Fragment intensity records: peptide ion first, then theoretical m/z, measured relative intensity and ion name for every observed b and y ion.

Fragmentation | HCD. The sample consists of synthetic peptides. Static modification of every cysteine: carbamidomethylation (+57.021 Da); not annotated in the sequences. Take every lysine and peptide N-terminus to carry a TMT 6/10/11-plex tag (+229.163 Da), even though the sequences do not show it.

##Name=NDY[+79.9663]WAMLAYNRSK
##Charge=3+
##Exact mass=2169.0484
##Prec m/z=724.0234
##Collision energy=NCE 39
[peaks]
459.240 : 100.0 b2 | 463.308 : 72.0 y2
959.386 : 66.0 b5 | 376.276 : 59.0 y1
1090.427 : 44.0 b6 | 344.213 : 42.0 b1
856.415 : 37.0 y11 2+ | 540.822 : 32.0 y7 2+
888.349 : 32.0 b4 | 484.280 : 31.0 y6 2+
702.270 : 31.0 b3 | 641.861 : 28.0 y9 2+
606.342 : 27.0 y8 2+ | 734.900 : 26.0 y10 2+
448.761 : 25.0 y5 2+ | 367.230 : 21.0 y4 2+
913.929 : 19.0 y12 2+ | 733.452 : 18.0 y4
1080.636 : 13.0 y7 | 1203.511 : 12.0 b7
1211.677 : 12.0 y8 | 1282.714 : 10.0 y9
1274.548 : 9.0 b8 | 310.208 : 8.0 y3 2+
619.409 : 6.0 y3 | 854.381 : 6.0 b11 2+
1468.793 : 6.0 y10

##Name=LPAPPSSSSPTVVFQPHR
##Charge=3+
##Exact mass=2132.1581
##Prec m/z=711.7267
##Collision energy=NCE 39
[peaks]
511.344 : 100.0 b3 | 1080.595 : 28.0 y9
684.358 : 24.0 y5 | 783.426 : 23.0 y6
343.254 : 20.0 b1 | 409.231 : 20.0 y3
175.119 : 15.0 y1 | 882.494 : 15.0 y7
983.542 : 11.0 y8 | 1053.578 : 11.0 b9
537.289 : 7.0 y4 | 792.482 : 6.0 b6
879.514 : 6.0 b7 | 966.546 : 5.0 b8
440.307 : 4.0 b2 | 608.397 : 4.0 b4
1525.776 : 4.0 y14 | 811.918 : 3.0 y15 2+
1167.627 : 3.0 y10 | 1428.723 : 3.0 y13
1254.659 : 2.0 y11

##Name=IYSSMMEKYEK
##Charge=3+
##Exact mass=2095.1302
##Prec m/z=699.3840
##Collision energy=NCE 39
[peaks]
343.254 : 100.0 b1 | 376.276 : 63.0 y1
668.382 : 41.0 y3 | 877.449 : 39.0 y10 2+
506.318 : 38.0 b2 | 513.323 : 32.0 y4 2+
505.318 : 29.0 y2 | 680.382 : 27.0 b4
795.917 : 24.0 y9 2+ | 796.417 : 22.0 b9 2+
593.350 : 20.0 b3 | 811.422 : 20.0 b5
1071.505 : 15.0 b7 | 714.885 : 14.0 b8 2+
942.463 : 12.0 b6 | 752.401 : 11.0 y8 2+
643.365 : 10.0 y6 2+ | 577.845 : 9.0 y5 2+
860.938 : 7.0 b10 2+ | 708.885 : 6.0 y7 2+
1025.640 : 4.0 y4 | 1285.723 : 3.0 y6
1154.682 : 2.0 y5